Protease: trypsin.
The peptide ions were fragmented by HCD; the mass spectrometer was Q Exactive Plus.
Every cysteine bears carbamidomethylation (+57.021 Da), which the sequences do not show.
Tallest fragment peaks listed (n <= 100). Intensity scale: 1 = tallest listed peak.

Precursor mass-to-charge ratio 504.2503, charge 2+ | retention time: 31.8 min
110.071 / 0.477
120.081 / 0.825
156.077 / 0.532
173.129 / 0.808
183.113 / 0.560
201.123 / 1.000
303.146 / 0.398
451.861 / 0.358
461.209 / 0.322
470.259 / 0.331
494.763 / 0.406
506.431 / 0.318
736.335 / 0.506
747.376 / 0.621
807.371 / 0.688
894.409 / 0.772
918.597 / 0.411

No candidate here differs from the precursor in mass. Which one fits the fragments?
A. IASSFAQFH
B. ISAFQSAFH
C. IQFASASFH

Selected: B, ISAFQSAFH. Matches among the b and y ions: 4 for A, 7 for B and 4 for C.

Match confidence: high
Peak identities: 110.071 [H immonium]; 120.081 [F immonium]; 156.077 [y1]; 173.129 [a2]; 183.113 [b2-H2O]; 201.123 [b2]; 303.146 [y2]; 461.209 [y4]; 736.335 [y6]; 807.371 [y7]; 894.409 [y8]